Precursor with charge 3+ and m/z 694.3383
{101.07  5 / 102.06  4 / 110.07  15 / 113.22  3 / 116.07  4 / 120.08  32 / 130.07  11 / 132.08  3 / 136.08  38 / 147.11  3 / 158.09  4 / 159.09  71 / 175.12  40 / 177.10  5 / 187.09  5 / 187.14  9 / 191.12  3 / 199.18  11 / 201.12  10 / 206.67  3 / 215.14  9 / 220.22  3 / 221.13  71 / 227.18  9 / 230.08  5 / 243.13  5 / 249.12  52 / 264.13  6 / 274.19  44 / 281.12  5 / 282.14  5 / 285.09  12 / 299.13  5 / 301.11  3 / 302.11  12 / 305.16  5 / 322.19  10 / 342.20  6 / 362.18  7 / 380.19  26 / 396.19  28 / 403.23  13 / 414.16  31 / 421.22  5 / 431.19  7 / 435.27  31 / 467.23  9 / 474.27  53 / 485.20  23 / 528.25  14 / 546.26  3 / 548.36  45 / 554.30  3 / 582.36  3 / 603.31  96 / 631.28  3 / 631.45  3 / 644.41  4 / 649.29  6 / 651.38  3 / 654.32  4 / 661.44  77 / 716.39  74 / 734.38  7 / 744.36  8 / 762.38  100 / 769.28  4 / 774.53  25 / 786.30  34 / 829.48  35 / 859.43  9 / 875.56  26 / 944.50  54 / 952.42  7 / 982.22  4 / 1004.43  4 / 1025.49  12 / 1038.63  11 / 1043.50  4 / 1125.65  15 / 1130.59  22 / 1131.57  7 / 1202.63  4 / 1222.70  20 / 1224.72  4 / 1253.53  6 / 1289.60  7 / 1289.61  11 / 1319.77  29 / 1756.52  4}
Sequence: TFFAPSNDAWDLLEAEVR (0.99)
Mods: none | Precursor error: +1.4 ppm | Share of listed intensity explained: 52% | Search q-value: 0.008 | Source protein: Periostin (postnb, A0A0R4IS83) | Species: Danio rerio | Observed mass: 2079.993 Da
Peak identities: 175.12 [y1], 274.19 [y2], 403.23 [y3], 474.27 [y4], 603.31 [y5], 716.39 [y6], 829.48 [y7], 944.50 [y8], 1130.59 [y9], 249.12 [b2], 396.19 [b3], 467.23 [b4], 158.09 [y1-NH3], 546.26 [b5-H2O], 221.13 [a2], 199.18 [internal LL-CO], 215.14 [internal LE-CO], 227.18 [internal LL], 230.08 [internal ND], 243.13 [internal LE], 281.12 [internal PSN-H2O], 299.13 [internal PSN], 301.11 [internal NDA], 302.11 [internal WD], 342.20 [internal DLL], 414.16 [internal PSND], 485.20 [internal PSNDA], 102.06 [imm(E)], 120.08 [imm(F)], 159.09 [imm(W)]

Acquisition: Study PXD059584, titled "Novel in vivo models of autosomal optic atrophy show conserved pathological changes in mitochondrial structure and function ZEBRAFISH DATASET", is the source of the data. This sample is of Danio rerio origin. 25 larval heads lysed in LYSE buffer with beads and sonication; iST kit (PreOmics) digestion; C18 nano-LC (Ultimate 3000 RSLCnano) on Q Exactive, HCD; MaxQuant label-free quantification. The sample: material: larval heads. Digested with trypsin. Acquisition instrument: Q Exactive. Processing: isotope clusters collapsed and converted to charge 1; other peaks left as measured.